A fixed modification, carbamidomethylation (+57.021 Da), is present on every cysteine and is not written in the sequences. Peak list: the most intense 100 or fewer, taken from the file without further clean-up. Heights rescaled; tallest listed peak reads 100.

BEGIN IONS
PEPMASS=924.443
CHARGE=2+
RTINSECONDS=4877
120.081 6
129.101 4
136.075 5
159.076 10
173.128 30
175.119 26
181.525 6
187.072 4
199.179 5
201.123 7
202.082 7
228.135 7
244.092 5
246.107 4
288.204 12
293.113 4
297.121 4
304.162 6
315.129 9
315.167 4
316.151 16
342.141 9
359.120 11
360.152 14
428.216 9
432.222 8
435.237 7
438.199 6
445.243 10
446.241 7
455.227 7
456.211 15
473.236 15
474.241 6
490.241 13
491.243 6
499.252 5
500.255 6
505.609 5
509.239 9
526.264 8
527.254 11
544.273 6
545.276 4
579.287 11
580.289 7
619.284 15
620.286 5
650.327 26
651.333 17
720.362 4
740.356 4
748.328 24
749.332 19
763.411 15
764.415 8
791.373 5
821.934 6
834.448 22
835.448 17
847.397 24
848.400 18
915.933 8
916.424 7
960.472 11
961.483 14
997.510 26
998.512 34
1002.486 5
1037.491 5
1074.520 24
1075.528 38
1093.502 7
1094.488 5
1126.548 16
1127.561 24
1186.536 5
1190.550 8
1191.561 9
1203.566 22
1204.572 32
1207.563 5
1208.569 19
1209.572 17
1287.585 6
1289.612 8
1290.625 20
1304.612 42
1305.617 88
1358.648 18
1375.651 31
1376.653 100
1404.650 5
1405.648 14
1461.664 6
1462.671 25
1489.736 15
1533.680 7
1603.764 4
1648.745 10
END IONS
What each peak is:
- y1+, 175.119
- y2+, 304.162
- y3+, 490.241
- y4+, 619.284
- y5+, 748.328
- y6+, 847.397
- y7+, 960.472
- y8+, 1074.520
- y9+, 1203.566
- y10+, 1304.612
- y11+, 1375.651
- b2+, 159.076
- b3+, 246.107
- b4+, 360.152
- b5+, 473.236
- b6+, 544.273
- b13+, 1358.648
- y9-NH3+, 1186.536
- y10-NH3+, 1287.585
- b4-H2O+, 342.141
- b5-H2O+, 455.227
- b5-NH3+, 456.211
- b6-H2O+, 526.264
- a5+, 445.243
- p-NH3++, 915.933
- internal-SNL, 315.167
- b5+ M+1, 474.241
- y3+ M+1, 491.243
- b6+ M+1, 545.276
- y4+ M+1, 620.286
- y5+ M+1, 749.332
- y6+ M+1, 848.400
- y9+ M+1, 1204.572
ID: TGSNLATENLVEEWER
Confidence: near certain
Elemental formula: C78H122N22O30
Calculated mass: 1846.8697 Da
Bonds covered: 14 of 15
Protein match: PPIase cyclophilin-type domain-containing protein (KIW84_041491, A0A9D4XD10)
Residues: 173-188
Taxon: Pisum sativum
Probably mixed in: SIDAGDYEYAIAFQER (2+), giving b2+ 201.123, b3+ 316.151, y3+ 432.222, y4+ 579.287, y5+ 650.327, y6+ 763.411, y7+ 834.448, y8+ 997.510, y9+ 1126.548, y10+ 1289.612, y11+ 1404.650, y12+ 1461.664

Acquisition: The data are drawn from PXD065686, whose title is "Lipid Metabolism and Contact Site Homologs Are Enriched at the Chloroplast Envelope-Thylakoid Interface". The sample was obtained from Lathyrus oleraceus. The proteins were cleaved with trypsin. Instrument: Orbitrap Eclipse.